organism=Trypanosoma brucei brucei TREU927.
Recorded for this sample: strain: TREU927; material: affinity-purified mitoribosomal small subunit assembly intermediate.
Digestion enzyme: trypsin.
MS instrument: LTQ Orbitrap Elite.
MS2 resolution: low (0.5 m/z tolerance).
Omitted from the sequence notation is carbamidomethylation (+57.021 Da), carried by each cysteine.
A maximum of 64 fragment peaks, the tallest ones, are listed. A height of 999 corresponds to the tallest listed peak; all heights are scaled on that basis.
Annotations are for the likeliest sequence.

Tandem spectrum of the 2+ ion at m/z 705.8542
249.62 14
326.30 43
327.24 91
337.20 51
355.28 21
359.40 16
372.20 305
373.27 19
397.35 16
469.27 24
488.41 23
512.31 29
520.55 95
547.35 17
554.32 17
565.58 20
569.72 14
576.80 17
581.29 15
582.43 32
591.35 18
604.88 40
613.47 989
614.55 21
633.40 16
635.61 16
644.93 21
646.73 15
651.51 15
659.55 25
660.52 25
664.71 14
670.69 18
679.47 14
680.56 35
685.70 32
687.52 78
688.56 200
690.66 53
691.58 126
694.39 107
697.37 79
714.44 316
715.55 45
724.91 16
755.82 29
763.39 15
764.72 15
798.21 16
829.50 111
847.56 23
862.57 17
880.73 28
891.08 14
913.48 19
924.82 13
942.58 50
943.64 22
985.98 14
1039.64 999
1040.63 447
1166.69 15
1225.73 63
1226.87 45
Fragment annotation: y4+ = 488.41; y6+ +PE = 714.44; y7+ +D = 829.50; y8+ +L = 942.58; y9+ +P = 1039.64; y9++ = 520.55; y10+ +W = 1225.73; y10++ = 613.47; b3+ +GQW = 372.20; b4+ +P = 469.27; b5+ +L = 582.43; b6+ +D = 697.37; b3-NH3+ = 355.28; b3+ isotope = 373.27; y6+ isotope = 715.55; y8+ isotope = 943.64; y9+ isotope = 1040.63; y10+ isotope = 1226.87
Likeliest peptide: GQWPLDPEELAR
Confidence in the match: 99%
Molecular formula: C63H95N17O20
Calculated mass: 1409.6939 Da
Error: -0.1 ppm
From protein: Uncharacterized protein (Tb07.28B13.550, Q57WG6)
Location: 331-342
Protein's organism: Trypanosoma brucei
Precursor neutral mass: 1409.694 Da